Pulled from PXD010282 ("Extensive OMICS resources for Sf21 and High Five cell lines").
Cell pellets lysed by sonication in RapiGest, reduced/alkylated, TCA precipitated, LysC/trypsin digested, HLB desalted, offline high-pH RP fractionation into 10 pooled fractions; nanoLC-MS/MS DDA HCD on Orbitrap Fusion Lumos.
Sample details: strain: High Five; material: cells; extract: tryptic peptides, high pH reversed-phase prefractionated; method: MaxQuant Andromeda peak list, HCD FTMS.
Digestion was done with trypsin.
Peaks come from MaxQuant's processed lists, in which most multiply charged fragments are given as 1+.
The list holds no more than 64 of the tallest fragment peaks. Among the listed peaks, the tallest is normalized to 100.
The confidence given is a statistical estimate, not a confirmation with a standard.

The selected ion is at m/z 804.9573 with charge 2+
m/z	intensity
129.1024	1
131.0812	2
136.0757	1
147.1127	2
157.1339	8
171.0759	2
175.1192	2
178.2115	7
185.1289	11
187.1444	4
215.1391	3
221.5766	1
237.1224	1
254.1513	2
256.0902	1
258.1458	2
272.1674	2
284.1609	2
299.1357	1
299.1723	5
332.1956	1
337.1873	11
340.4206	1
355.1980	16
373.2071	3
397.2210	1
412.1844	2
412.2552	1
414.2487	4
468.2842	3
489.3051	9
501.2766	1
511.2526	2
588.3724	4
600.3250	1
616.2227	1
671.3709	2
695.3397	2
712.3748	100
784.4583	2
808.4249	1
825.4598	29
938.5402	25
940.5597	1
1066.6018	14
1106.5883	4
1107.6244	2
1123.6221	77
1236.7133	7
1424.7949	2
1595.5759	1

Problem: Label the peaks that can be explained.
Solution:
  157.1339 a2
  175.1192 y1
  185.1289 b2
  187.1444 int(TI-CO)
  215.1391 int(TI)
  254.1513 b3-H2O
  299.1357 int(PNS)
  299.1723 int(IGQ)
  355.1980 b4-H2O
  373.2071 b4
  397.2210 y4-NH3
  412.2552 int(IGQL)
  414.2487 y4
  468.2842 b5-H2O
  501.2766 y5
  671.3709 b7
  695.3397 y7-NH3
  712.3748 y7
  784.4583 b8
  808.4249 y8-NH3
  825.4598 y8
  938.5402 y9
  1066.6018 y10
  1106.5883 y11-NH3
  1123.6221 y11
  1236.7133 y12
  1424.7949 y14

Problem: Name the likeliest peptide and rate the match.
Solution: AISTIGQLIPNSPAAR (confident)

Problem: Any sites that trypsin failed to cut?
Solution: Zero.

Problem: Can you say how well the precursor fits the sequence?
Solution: The calculated m/z equals 804.9570; accordingly, the error equals +0.3 ppm.

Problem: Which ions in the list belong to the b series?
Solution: b2, b4, b7 and b8.